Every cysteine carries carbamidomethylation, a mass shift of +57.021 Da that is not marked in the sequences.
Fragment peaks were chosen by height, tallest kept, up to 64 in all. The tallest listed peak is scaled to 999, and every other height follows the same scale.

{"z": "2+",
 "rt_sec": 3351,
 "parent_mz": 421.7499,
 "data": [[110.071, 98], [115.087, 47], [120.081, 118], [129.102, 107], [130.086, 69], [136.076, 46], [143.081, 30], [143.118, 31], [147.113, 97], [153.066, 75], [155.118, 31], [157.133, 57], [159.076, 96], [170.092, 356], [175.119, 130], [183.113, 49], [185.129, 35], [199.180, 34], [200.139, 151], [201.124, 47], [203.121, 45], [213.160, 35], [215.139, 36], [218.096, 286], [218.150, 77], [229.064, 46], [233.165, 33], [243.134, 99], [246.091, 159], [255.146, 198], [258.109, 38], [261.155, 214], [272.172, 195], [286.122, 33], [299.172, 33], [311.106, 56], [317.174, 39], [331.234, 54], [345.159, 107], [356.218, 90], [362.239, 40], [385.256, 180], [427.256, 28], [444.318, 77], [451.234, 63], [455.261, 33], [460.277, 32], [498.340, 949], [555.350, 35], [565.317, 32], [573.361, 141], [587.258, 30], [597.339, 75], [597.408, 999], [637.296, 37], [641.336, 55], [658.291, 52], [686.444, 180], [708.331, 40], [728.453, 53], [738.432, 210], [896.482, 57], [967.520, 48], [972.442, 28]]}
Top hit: NMVLIPR
Confidence in the match: 99%
Competing matches: nothing close
PTMs: none | Formula: C37H67N11O9S | Theoretical neutral mass: 841.4844 Da | Bonds covered: 6 of 6 | Observed mass: 841.485 Da
What each peak is: 175.119 (y1), 272.172 (y2), 385.256 (y3), 498.340 (y4), 597.408 (y5), 728.453 (y6), 246.091 (b2), 345.159 (b3), 255.146 (y2-NH3), 356.218 (y6-NH3 2+), 229.064 (b2-NH3), 218.096 (a2), 213.160 (int. VL)

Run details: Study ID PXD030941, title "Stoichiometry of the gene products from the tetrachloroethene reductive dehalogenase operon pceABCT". The peptides come from proteins digested with trypsin. Instrument of acquisition: Orbitrap Exploris 480.